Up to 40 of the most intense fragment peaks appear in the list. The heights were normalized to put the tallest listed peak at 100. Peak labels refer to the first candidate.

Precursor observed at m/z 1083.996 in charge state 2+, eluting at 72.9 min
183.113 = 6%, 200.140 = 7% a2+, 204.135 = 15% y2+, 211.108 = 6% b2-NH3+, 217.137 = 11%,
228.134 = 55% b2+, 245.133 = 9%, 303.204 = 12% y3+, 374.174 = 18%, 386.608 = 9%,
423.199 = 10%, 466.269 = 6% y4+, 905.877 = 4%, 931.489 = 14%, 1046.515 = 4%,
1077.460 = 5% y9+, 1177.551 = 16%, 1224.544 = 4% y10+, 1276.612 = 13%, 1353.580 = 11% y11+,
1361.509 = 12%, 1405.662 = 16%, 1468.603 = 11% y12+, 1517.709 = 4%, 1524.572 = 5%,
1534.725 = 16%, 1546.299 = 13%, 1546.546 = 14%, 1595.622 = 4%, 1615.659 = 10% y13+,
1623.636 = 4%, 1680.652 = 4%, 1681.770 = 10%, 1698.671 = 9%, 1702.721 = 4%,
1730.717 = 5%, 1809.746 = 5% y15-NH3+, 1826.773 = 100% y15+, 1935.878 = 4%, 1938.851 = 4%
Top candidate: INIPNFDEFMQNSEYVGK and a sodium ion in place of a proton (+21.982 Da), position not fixed by the fragments, probable
From protein: LysM domain protein (FUT82_15720, A0A0B7H2T3); Protein positions: 119-136

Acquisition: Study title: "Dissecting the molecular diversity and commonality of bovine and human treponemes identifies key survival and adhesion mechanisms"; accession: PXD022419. Conditions of this sample: organism: Treponema phagedenis; material: cell pellet. Protease: trypsin. Mass spectrometer used: Q Exactive.